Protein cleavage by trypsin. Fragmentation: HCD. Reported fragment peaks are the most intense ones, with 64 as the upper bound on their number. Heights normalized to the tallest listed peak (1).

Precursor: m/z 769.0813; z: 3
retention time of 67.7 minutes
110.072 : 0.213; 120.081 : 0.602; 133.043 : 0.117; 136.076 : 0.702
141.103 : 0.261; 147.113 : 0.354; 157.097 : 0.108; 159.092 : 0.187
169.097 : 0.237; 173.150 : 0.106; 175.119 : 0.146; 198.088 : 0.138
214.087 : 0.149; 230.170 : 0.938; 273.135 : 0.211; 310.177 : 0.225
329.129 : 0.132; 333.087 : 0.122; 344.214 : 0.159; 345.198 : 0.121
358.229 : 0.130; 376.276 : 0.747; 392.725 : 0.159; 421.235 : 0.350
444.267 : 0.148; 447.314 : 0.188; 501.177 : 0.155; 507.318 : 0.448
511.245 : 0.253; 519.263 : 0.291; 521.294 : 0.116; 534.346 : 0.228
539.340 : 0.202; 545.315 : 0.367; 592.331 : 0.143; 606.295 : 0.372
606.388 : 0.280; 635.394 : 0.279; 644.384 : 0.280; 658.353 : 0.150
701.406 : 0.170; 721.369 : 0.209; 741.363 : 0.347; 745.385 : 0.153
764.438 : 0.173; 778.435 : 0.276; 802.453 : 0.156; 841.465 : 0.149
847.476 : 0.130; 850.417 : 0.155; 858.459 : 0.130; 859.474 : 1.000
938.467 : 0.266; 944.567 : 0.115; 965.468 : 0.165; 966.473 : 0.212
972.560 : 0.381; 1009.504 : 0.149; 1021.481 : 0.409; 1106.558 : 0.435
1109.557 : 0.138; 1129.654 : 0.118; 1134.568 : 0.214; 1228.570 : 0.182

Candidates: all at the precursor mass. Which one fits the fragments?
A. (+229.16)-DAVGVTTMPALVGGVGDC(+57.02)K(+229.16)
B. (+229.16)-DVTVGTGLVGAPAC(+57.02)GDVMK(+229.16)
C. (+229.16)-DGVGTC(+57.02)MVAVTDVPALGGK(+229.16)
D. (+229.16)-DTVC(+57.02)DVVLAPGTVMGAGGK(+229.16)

Answer: B ((+229.16)-DVTVGTGLVGAPAC(+57.02)GDVMK(+229.16)). Tally of matched b and y ions: 2 for A, 15 for B, 2 for C and 3 for D.

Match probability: 99%
Peaks accounted for: 376.276 (y_1 +K(+229.16)), 507.318 (y_2 +M), 606.388 (y_3 +V), 778.435 (y_5 +GD), 938.467 (y_6 +C(+57.02)), 1009.504 (y_7 +A), 1106.558 (y_8 +P), 345.198 (b_1 +(+229.16)-D), 444.267 (b_2 +V), 545.315 (b_3 +T), 644.384 (b_4 +V), 701.406 (b_5 +G), 802.453 (b_6 +T), 859.474 (b_7 +G), 972.560 (b_8 +L), 841.465 (b_7-H2O), 944.567 (a_8), 329.129 (internal PAC(+57.02)), 333.087 (internal C(+57.02)GD), 501.177 (internal PAC(+57.02)GD), 133.043 (immonium C(cam)), 230.170 (intact tag)